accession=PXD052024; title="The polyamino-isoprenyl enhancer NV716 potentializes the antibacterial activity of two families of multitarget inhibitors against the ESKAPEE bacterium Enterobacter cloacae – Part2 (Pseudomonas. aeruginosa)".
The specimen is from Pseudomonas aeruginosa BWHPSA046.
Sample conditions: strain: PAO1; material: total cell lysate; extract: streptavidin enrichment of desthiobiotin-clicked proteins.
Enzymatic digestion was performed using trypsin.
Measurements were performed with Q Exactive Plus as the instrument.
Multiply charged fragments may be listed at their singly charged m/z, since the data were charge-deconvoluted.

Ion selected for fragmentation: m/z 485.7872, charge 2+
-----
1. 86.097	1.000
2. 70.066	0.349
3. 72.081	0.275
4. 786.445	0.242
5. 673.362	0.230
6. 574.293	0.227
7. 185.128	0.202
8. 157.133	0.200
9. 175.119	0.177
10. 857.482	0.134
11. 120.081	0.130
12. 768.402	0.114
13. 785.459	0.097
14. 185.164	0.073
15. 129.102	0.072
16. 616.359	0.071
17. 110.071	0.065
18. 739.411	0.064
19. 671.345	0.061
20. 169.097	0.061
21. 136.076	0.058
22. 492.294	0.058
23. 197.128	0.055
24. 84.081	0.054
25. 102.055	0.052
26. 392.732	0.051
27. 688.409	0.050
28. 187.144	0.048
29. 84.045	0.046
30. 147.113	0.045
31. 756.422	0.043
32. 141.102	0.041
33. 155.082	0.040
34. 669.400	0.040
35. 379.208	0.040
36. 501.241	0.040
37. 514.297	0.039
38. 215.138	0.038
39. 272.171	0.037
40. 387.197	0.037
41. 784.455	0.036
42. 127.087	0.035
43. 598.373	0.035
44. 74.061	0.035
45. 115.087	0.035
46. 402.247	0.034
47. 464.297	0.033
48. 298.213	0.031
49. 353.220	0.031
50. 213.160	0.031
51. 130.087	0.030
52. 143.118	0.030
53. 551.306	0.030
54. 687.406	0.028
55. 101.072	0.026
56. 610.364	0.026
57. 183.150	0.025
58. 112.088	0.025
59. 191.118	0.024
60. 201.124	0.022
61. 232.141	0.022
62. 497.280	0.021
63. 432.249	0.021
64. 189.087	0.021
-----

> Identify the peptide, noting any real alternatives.
LALVD(cam)LNR
ID confidence: 0.90

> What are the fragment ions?
Imm-L/I (86.097), Imm-V (72.081), y6+ (786.445), y5+ (673.362), y4+ (574.293), b2+ (185.128), a2+ (157.133), y1+ (175.119), y7+ (857.482), LV-CO internal (185.164), y3+ (402.247), b3+ (298.213), LV internal (213.160), Imm-R-NH3 (112.088)